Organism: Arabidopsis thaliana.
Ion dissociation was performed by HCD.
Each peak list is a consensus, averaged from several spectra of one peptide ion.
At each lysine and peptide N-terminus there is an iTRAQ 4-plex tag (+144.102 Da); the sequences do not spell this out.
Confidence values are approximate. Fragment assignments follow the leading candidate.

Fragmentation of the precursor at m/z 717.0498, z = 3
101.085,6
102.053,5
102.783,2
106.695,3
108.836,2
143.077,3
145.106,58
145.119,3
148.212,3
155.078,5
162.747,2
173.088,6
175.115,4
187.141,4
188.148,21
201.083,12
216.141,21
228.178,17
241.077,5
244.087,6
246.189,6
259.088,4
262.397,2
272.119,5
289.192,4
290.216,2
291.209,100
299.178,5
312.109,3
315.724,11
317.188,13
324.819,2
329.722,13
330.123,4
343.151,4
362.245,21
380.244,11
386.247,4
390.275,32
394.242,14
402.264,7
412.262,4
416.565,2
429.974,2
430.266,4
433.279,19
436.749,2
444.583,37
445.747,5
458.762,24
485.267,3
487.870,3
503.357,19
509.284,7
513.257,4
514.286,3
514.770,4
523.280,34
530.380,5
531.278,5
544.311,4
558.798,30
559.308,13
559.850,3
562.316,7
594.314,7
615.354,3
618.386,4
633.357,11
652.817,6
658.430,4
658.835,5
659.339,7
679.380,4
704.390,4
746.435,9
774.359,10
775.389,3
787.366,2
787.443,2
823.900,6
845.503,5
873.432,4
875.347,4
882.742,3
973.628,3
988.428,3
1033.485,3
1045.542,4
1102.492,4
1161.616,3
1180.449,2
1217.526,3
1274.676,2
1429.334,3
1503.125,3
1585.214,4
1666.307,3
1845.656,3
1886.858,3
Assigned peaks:
291.209 → y1+ +K
362.245 → y2+ +A
433.279 → y3+ +A
562.316 → y4+ +E
633.357 → y5+ +A
317.188 → y5++
704.390 → y6+ +A
1033.485 → y9+ +AEE
530.380 → b2+ +KL
658.430 → b3+ +Q
329.722 → b3++
394.242 → b4++ +E
458.762 → b5++ +E
1045.542 → b6+ +E
523.280 → b6++
558.798 → b7++ +A
594.314 → b8++ +A
658.835 → b9++ +E
544.311 → y4-H2O+
615.354 → y5-H2O+
514.286 → b6-H2O++
514.770 → b6-NH3++
272.119 → int(EAA)
312.109 → int(EEA-H2O)
330.123 → int(EEA)
343.151 → int(AAEA)
102.053 → E immonium
145.106 → cleaved tag
559.308 → b7++ iso1
659.339 → b9++ iso1
Putative peptide: KLQEEEAAEEAAEAAK
Confidence in the match: 0.99
PTMs: only the fixed ones | Formula: C83[13C]9H153N22[15N]3O33 | Backbone bonds with an ion: 14 of 15 | Protein: Large ribosomal subunit protein uL29c (RPL29, Q9FJP3) | Protein positions: 156-171